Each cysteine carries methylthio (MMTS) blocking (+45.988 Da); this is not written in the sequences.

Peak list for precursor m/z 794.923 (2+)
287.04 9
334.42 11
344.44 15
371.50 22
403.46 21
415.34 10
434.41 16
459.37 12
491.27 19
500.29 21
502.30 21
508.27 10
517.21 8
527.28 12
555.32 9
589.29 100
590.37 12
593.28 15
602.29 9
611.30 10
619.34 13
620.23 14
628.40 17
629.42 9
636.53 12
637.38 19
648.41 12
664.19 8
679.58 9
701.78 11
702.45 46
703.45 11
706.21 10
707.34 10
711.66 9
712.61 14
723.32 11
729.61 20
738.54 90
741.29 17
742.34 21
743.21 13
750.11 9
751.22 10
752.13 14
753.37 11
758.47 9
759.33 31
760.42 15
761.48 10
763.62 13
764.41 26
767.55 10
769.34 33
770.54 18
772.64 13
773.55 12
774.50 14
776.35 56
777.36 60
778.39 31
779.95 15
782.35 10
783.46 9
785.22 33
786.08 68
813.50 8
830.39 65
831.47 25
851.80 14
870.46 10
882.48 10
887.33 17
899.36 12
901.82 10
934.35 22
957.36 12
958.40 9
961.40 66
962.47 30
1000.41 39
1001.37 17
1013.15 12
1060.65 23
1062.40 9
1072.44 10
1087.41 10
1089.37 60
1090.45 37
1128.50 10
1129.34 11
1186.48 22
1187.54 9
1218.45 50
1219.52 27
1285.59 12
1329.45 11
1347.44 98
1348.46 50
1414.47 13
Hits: {"IKEEQMQISVVER": "confident, 99%"}
Theoretical neutral mass: 1587.8290 Da; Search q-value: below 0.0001; From protein: Band 7 domain-containing protein (BEMITA_LOCUS10760, A0A9P0ADN7); Residues: 252-264; Taxon: Bemisia tabaci; Measured neutral mass: 1587.831 Da; Residues the ladder does not order: none
Peak annotations:
mz,ion
502.30,y(4)
589.29,y(5) +S
702.45,y(6) +I
830.39,y(7) +Q
961.40,y(8) +M
1089.37,y(9) +Q
1218.45,y(10) +E
1347.44,y(11) +E
738.54,y(12)(2+) +K
500.29,b(4)
628.40,b(5) +Q
759.33,b(6) +M
887.33,b(7) +Q
1000.41,b(8) +I
1087.41,b(9) +S
1186.48,b(10) +V
1285.59,b(11) +V
1414.47,b(12) +E
287.04,y(2)-17
611.30,b(5)-17
741.29,b(6)-18
742.34,b(6)-17
786.08,precursor-18(2+)
590.37,y(5)+i
629.42,b(5)+i
703.45,y(6)+i
743.21,b(6)-17+i
760.42,b(6)+i
831.47,y(7)+i
962.47,y(8)+i
1001.37,b(8)+i
1090.45,y(9)+i
1187.54,b(10)+i
1219.52,y(10)+i
1348.46,y(11)+i

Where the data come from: The sample under study is from Bemisia tabaci. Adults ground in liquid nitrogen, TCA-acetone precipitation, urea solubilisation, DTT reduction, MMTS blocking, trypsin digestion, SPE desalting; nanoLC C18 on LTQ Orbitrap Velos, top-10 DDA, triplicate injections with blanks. Recorded for this sample: material: whole adult insects; medium: cotton seedlings. The peptides come from proteins digested with trypsin. Acquisition was done on LTQ Orbitrap Velos. Fragment m/z values are accurate only to about 0.5.